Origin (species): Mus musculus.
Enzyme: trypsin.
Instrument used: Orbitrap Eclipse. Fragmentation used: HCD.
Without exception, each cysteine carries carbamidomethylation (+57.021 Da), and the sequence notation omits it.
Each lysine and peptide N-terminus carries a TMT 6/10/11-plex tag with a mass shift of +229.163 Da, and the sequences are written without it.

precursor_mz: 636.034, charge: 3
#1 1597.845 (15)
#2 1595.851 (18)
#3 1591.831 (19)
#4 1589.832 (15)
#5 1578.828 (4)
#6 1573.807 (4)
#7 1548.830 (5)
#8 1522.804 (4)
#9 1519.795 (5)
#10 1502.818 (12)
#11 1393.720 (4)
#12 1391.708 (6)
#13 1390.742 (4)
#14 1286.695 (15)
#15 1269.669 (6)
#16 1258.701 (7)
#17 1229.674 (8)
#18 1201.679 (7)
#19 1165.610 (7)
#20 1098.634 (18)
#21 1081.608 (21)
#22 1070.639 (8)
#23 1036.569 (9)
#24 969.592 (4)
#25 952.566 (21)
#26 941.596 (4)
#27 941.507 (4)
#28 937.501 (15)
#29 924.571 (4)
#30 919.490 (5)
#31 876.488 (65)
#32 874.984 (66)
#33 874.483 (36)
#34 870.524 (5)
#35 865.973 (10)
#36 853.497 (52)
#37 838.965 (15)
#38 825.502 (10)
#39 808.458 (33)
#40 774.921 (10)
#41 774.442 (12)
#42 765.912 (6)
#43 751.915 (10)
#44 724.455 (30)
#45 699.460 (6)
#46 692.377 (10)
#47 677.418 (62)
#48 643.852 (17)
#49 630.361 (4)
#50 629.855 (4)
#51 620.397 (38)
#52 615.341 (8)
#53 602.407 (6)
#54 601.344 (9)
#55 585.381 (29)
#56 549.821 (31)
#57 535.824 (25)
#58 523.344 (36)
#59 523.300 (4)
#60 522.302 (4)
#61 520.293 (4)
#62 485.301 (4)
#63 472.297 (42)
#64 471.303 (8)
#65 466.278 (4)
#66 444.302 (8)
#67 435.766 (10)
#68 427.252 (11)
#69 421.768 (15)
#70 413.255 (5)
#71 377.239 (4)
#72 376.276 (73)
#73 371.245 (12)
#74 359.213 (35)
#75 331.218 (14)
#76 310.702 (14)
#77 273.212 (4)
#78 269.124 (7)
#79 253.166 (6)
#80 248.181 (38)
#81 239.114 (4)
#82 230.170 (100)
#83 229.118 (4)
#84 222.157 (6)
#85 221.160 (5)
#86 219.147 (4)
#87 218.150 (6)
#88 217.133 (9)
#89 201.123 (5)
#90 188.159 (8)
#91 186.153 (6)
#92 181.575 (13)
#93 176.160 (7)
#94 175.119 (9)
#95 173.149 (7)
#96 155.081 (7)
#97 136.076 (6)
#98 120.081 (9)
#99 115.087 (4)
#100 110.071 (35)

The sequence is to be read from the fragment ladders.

The precursor ion (m/z 636.034, charge 3+) has a neutral mass of 1905.080 Da.

y series, read from the C-terminus, starting from water plus a proton (19.018):
y1 376.276: +357.258 = K(+229.16)
y2 523.344: +147.068 = F
y3 620.397: +97.053 = P
y4 677.418: +57.021 = G
y5 808.458: +131.040 = M
y6 937.501: +129.043 = E
y7 1036.569: +99.068 = V
y8 1165.610: +129.041 = E
Subtract the last y ion from the whole peptide (MH+): 740.48 = a gap that this step does not resolve

Start at 1.007 (a proton) and follow the b series from the N-terminus:
b1 359.213: +358.206 = E with the terminal +229.16
b2 472.297: +113.084 = L/I
b3 585.381: +113.084 = L/I
b5 870.524: +285.143 = tentatively E + R, or V + W, order unknown
b6 969.592: +99.068 = V
b7 1098.634: +129.042 = E
b8 1229.674: +131.040 = M
b9 1286.695: +57.021 = G
What is left from the last b ion to MH+ less water: 601.38 = a gap that this step does not resolve

Across the two ladders, b 585.381 to the complement of y 1165.610: 156.10 = R

The peptide ELIREVEMGPFK is the match, with a theoretical mass of 1905.080 Da. These steps cannot tell L from I.

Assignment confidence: very strong
Annotation: imm. F = 120.081, int(GP) = 155.081, int(EV-CO) = 201.123, int(EV) = 229.118, cleaved tag = 230.170, y3++ = 310.702, a1 = 331.218, b1 = 359.213, b4++ = 371.245, y1 = 376.276, b5-NH3++ = 427.252, b5++ = 435.766, a2 = 444.302, b2 = 472.297, b6++ = 485.301, y2 = 523.344, b7++ = 549.821, b3 = 585.381, b8++ = 615.341, y3 = 620.397, precursor-NH3+++ = 630.361, b9++ = 643.852, y4 = 677.418, b10++ = 692.377, b4-NH3 = 724.455, b11++ = 765.912, y11++ = 774.442, y5 = 808.458, b5-NH3 = 853.497, b5 = 870.524, y6-H2O = 919.490, y6 = 937.501, a6 = 941.596, b6-NH3 = 952.566, b6 = 969.592, y7 = 1036.569, a7 = 1070.639, b7-NH3 = 1081.608, b7 = 1098.634, y8 = 1165.610, a8 = 1201.679, b8 = 1229.674, a9 = 1258.701, b9-NH3 = 1269.669, b9 = 1286.695